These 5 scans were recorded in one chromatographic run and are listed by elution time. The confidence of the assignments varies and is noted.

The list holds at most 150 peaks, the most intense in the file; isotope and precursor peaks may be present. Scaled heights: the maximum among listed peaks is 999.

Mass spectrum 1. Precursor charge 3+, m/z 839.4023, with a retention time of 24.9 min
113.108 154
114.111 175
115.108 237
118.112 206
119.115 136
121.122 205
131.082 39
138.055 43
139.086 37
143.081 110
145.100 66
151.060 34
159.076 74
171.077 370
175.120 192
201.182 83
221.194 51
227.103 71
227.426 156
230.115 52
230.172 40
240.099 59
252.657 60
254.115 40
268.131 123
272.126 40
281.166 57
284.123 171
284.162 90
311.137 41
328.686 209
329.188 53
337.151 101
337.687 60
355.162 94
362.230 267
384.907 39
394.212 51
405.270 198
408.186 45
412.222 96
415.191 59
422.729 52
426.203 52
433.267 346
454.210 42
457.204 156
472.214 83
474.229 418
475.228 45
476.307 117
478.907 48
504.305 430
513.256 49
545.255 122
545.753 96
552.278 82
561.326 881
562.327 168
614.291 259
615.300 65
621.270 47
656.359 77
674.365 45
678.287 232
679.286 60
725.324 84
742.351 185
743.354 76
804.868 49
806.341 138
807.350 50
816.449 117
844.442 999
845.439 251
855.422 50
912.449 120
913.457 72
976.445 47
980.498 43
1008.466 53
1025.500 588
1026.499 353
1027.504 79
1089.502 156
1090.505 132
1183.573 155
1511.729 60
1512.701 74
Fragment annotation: 175.120 -> y1 +R | 474.229 -> y4 +P[Oxidation]GE | 621.270 -> y5 +M[Oxidation] | 311.137 -> y5^2 | 678.287 -> y6 +G | 806.341 -> y7 +Q | 976.445 -> y9 +GL | 1089.502 -> y10 +P[Oxidation] | 545.255 -> y10^2 | 362.230 -> b1 +[iTRAQ8plex]-G | 433.267 -> b2 +A | 504.305 -> b3 +A | 561.326 -> b4 +G | 674.365 -> b5 +P[Oxidation] | 844.442 -> b7 +P[Oxidation]G | 457.204 -> y4-17 | 614.291 -> y6-64 | 855.422 -> y8-64 | 912.449 -> y9-64 | 1025.500 -> y10-64 | 656.359 -> b5-18 | 405.270 -> a2 | 476.307 -> a3 | 816.449 -> a7 | 131.082 -> SA-28 internal | 143.081 -> AA internal | 159.076 -> SA internal | 171.077 -> GP[Oxidation] internal | 227.103 -> P[Oxidation]P[Oxidation] internal | 230.115 -> AGT internal | 284.123 -> GP[Oxidation]P[Oxidation] internal | 355.162 -> AGP[Oxidation]P[Oxidation] internal | 113.108 -> reporter ion | 114.111 -> reporter ion | 115.108 -> reporter ion | 118.112 -> reporter ion | 119.115 -> reporter ion | 121.122 -> reporter ion | 475.228 -> y4 isotope | 545.753 -> y10^2 isotope | 562.327 -> b4 isotope | 679.286 -> y6 isotope | 807.350 -> y7 isotope | 845.439 -> b7 isotope | 913.457 -> y9-64 isotope | 1026.499 -> y10-64 isotope | 1027.504 -> y10-64 2nd isotope | 1090.505 -> y10 isotope
Assignment: [iTRAQ8plex]-GAAGP[Oxidation]P[Oxidation]GPP[Oxidation]GSAGTP[Oxidation]GLQGM[Oxidation]P[Oxidation]GER (70%)
Observed mass: 2515.185 Da

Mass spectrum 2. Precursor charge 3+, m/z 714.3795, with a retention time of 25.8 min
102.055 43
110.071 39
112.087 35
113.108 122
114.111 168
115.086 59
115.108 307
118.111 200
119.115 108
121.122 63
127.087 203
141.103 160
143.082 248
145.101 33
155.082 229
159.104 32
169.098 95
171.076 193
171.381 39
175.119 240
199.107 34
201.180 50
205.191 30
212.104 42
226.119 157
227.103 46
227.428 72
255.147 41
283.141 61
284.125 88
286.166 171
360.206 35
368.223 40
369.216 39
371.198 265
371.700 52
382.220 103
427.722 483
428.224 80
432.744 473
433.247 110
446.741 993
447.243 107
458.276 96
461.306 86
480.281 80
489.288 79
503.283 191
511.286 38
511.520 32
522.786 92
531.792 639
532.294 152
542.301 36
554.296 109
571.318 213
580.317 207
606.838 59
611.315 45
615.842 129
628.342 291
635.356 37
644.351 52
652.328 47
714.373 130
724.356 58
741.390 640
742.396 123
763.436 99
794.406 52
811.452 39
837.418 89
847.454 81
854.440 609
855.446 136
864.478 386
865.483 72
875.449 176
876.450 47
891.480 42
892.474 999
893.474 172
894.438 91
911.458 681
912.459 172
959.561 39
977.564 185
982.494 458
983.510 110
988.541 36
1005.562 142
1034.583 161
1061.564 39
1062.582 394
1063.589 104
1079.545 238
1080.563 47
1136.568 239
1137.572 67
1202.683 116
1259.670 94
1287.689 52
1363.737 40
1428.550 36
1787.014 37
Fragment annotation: 175.119 -> y1 +R | 458.276 -> y4 +P[Oxidation]GL | 571.318 -> y5 +P[Oxidation] | 286.166 -> y5^2 | 628.342 -> y6 +G | 741.390 -> y7 +P[Oxidation] | 371.198 -> y7^2 | 854.440 -> y8 +P[Oxidation] | 427.722 -> y8^2 | 911.458 -> y9 +G | 982.494 -> y10 +A | 1079.545 -> y11 +P | 1136.568 -> y12 +G | 461.306 -> b1 +[iTRAQ8plex]-R | 763.436 -> b5 | 382.220 -> b5^2 | 892.474 -> b6 +E | 446.741 -> b6^2 | 1005.562 -> b7 +I | 503.283 -> b7^2 | 1062.582 -> b8 +G | 531.792 -> b8^2 | 580.317 -> b9^2 +P | 615.842 -> b10^2 +A | 1287.689 -> b11 +G | 644.351 -> b11^2 | 554.296 -> y5-17 | 611.315 -> y6-17 | 724.356 -> y7-17 | 837.418 -> y8-17 | 894.438 -> y9-17 | 875.449 -> b6-17 | 988.541 -> b7-17 | 522.786 -> b8-18^2 | 606.838 -> b10-18^2 | 635.356 -> b11-18^2 | 864.478 -> a6 | 977.564 -> a7 | 1034.583 -> a8 | 127.087 -> GP-28 internal | 141.103 -> PA-28 internal | 143.082 -> GP[Oxidation]-28 internal | 155.082 -> GP internal | 169.098 -> PA internal | 171.076 -> GP[Oxidation] internal | 199.107 -> P[Oxidation]P[Oxidation]-28 internal | 226.119 -> GPA internal | 227.103 -> P[Oxidation]P[Oxidation] internal | 283.141 -> GPAG internal | 284.125 -> GP[Oxidation]P[Oxidation] internal | 102.055 -> Imm-E | 112.087 -> Imm-R-17 | 113.108 -> reporter ion | 114.111 -> reporter ion | 115.108 -> reporter ion | 118.111 -> reporter ion | 119.115 -> reporter ion | 121.122 -> reporter ion | 371.700 -> y7^2 isotope | 428.224 -> y8^2 isotope | 447.243 -> b6^2 isotope | 532.294 -> b8^2 isotope | 742.396 -> y7 isotope | 855.446 -> y8 isotope | 865.483 -> a6 isotope | 876.450 -> b6-17 isotope | 893.474 -> b6 isotope | 912.459 -> y9 isotope | 1063.589 -> b8 isotope | 1137.572 -> y12 isotope
Assignment: [iTRAQ8plex]-RGSTGEIGPAGP[Oxidation]P[Oxidation]GP[Oxidation]P[Oxidation]GLR (75%)
Observed mass: 2140.117 Da

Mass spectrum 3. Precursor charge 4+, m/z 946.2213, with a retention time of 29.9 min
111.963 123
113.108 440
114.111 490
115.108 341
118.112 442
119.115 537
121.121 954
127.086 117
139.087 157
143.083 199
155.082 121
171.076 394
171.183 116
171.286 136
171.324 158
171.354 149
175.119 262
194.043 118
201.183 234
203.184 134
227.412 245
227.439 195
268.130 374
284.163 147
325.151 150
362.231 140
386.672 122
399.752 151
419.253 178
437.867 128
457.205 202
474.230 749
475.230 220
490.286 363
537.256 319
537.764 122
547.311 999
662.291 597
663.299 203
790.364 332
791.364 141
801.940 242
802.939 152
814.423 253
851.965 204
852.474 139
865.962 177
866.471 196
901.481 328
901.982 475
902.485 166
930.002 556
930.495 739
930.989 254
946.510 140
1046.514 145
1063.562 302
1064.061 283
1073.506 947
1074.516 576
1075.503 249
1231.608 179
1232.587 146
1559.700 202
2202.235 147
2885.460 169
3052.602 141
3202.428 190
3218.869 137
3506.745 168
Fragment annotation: 175.119 -> y1 +R | 474.230 -> y4 +P[Oxidation]GE | 662.291 -> y6 +GM | 790.364 -> y7 +Q | 1073.506 -> y10 +P[Oxidation]GL | 537.256 -> y10^2 | 1559.700 -> y16 | 362.231 -> b1 +[iTRAQ8plex]-G | 419.253 -> b2 +G | 490.286 -> b3 +A | 547.311 -> b4 +G | 814.423 -> b7 +P[Oxidation]PG | 801.940 -> b12^2 | 865.962 -> b14^2 +GA | 901.481 -> b15^2 +A | 930.002 -> b16^2 +G | 1063.562 -> b19^2 +PP[Oxidation]G | 457.205 -> y4-17 | 386.672 -> y7-18^2 | 1231.608 -> b23-18^2 | 127.086 -> PG-28 internal | 143.083 -> AA internal | 155.082 -> PG internal | 171.076 -> GP[Oxidation] internal | 268.130 -> GP[Oxidation]P internal | 325.151 -> GP[Oxidation]PG internal | 113.108 -> reporter ion | 114.111 -> reporter ion | 115.108 -> reporter ion | 118.112 -> reporter ion | 119.115 -> reporter ion | 121.121 -> reporter ion | 475.230 -> y4 isotope | 663.299 -> y6 isotope | 791.364 -> y7 isotope | 866.471 -> b14^2 isotope | 901.982 -> b15^2 isotope | 902.485 -> b15^2 2nd isotope | 930.495 -> b16^2 isotope | 930.989 -> b16^2 2nd isotope | 1064.061 -> b19^2 isotope | 1074.516 -> y10 isotope
Assignment: [iTRAQ8plex]-GGAGP[Oxidation]PGP[Oxidation]EGGK[iTRAQ8plex]GAAGPP[Oxidation]GPP[Oxidation]GSAGTP[Oxidation]GLQGMP[Oxidation]GER (20%); or [iTRAQ8plex]-GGAGPP[Oxidation]GP[Oxidation]EGGK[iTRAQ8plex]GAAGP[Oxidation]PGPP[Oxidation]GSAGTP[Oxidation]GLQGMP[Oxidation]GER (20%)
The doubt is over which residue is modified.
Observed mass: 3780.856 Da

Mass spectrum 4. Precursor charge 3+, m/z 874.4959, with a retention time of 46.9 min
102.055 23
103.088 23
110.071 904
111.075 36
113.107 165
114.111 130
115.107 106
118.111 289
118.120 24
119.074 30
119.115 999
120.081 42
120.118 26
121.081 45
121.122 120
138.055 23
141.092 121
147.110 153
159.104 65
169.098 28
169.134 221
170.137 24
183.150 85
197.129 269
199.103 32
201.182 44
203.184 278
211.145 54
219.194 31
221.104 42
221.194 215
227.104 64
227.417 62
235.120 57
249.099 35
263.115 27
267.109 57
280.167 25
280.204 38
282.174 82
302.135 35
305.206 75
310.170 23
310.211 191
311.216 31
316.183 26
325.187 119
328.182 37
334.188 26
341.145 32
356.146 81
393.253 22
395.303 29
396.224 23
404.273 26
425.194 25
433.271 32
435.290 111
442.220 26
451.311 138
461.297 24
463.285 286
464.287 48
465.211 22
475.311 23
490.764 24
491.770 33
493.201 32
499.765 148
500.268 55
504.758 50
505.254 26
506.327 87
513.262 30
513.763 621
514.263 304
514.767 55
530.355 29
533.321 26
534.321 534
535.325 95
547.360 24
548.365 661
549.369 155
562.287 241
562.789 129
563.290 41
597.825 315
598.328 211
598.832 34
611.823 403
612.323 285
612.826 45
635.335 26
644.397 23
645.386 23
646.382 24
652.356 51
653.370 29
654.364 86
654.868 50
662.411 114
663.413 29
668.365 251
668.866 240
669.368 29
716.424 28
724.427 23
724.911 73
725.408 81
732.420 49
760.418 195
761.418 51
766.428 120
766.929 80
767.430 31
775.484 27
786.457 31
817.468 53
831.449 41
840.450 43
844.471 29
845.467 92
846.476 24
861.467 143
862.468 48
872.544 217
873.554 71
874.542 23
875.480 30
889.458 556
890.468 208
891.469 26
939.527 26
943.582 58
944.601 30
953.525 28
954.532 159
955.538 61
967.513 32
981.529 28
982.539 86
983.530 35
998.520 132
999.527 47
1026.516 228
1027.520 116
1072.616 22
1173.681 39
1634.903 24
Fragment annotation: 451.311 -> y1 +K[iTRAQ8plex] | 548.365 -> y2 +P | 662.411 -> y3 +N | 775.484 -> y4 +L | 872.544 -> y5 +P | 943.582 -> y6 +A | 1072.616 -> y7 +E | 1173.681 -> y8 +T | 404.273 -> b1 +[iTRAQ8plex]-V | 475.311 -> b2 +A | 611.823 -> b8^2 | 668.365 -> b9^2 +L | 724.911 -> b10^2 +L | 530.355 -> y2-18 | 644.397 -> y3-18 | 645.386 -> y3-17 | 766.428 -> b11-18^2 | 302.135 -> TEA internal | 325.187 -> PLN internal | 396.224 -> APLN internal | 102.055 -> Imm-E | 110.071 -> Imm-H | 113.107 -> reporter ion | 114.111 -> reporter ion | 115.107 -> reporter ion | 118.111 -> reporter ion | 118.120 -> reporter ion | 119.115 -> reporter ion | 120.118 -> reporter ion | 121.122 -> reporter ion | 111.075 -> Imm-H isotope | 549.369 -> y2 isotope | 612.323 -> b8^2 isotope | 612.826 -> b8^2 2nd isotope | 663.413 -> y3 isotope | 668.866 -> b9^2 isotope | 669.368 -> b9^2 2nd isotope | 725.408 -> b10^2 isotope | 766.929 -> b11-18^2 isotope | 767.430 -> b11-18^2 2nd isotope | 873.554 -> y5 isotope
Assignment: [iTRAQ8plex]-VAPE[Carbamidomethyl]EHPTLLTEAPLNPK[iTRAQ8plex] (20%); or [iTRAQ8plex]-VAPEEH[Carbamidomethyl]PTLLTEAPLNPK[iTRAQ8plex] (20%); or [iTRAQ8plex]-VAPEE[Carbamidomethyl]HPTLLTEAPLNPK[iTRAQ8plex] (20%)
The doubt is over which residue is modified.
Observed mass: 2620.466 Da

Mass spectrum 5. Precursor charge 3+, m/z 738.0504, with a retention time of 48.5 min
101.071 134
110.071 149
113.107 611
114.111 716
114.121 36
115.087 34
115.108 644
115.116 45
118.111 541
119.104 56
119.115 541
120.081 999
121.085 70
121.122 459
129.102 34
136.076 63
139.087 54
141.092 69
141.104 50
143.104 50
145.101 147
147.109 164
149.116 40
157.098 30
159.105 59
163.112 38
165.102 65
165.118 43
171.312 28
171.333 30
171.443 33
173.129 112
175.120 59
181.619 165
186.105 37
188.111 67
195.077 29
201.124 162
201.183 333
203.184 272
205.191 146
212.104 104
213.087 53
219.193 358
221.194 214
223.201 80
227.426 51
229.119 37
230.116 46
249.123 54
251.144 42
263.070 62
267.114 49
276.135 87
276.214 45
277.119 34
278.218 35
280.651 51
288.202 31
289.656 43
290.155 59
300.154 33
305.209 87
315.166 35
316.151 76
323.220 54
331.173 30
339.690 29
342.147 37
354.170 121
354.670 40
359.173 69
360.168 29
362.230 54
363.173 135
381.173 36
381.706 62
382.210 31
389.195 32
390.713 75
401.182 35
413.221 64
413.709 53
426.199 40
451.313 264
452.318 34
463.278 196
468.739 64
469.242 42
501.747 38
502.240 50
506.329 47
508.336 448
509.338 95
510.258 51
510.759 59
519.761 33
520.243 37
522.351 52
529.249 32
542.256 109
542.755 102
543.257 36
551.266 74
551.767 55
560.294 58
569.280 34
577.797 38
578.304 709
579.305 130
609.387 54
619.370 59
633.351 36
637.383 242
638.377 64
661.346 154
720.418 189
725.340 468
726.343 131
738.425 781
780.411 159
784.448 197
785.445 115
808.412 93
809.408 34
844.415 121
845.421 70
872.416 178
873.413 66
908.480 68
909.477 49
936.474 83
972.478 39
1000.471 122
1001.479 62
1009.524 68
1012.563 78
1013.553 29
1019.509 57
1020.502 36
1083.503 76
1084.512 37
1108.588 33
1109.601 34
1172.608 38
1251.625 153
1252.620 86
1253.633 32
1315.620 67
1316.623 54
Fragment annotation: 451.313 -> y1 +K[iTRAQ8plex] | 508.336 -> y2 +G | 637.383 -> y3 +E | 784.448 -> y4 +F | 1012.563 -> y6 +DL | 578.304 -> b2 +[iTRAQ8plex]-TD[Carbamidomethyl] | 725.340 -> b3 +M[Oxidation] | 872.416 -> b4 +F | 1000.471 -> b5 +Q | 1315.620 -> b8 +TVD | 619.370 -> y3-18 | 560.294 -> b2-18 | 661.346 -> b3-64 | 808.412 -> b4-64 | 936.474 -> b5-64 | 1083.503 -> b6-18 | 844.415 -> a4 | 972.478 -> a5 | 316.151 -> TVD internal | 101.071 -> Imm-Q | 113.107 -> reporter ion | 114.111 -> reporter ion | 114.121 -> reporter ion | 115.108 -> reporter ion | 115.116 -> reporter ion | 118.111 -> reporter ion | 119.104 -> reporter ion | 119.115 -> reporter ion | 121.122 -> reporter ion | 452.318 -> y1 isotope | 509.338 -> y2 isotope | 579.305 -> b2 isotope | 726.343 -> b3 isotope | 785.445 -> y4 isotope | 845.421 -> a4 isotope | 873.413 -> b4 isotope | 1001.479 -> b5 isotope | 1084.512 -> b6-18 isotope | 1316.623 -> b8 isotope
Assignment: [iTRAQ8plex]-TD[Carbamidomethyl]M[Oxidation]FQTVDLFEGK[iTRAQ8plex] (55%)
Observed mass: 2211.129 Da

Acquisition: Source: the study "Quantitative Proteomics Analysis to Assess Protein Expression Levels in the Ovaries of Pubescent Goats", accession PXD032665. The specimen is from Capra hircus. The sample: strain: Anhui white goat; material: ovary; itraq mix: prepubertal and pubertal ovaries. The sample was digested using trypsin. The instrument was Q Exactive HF.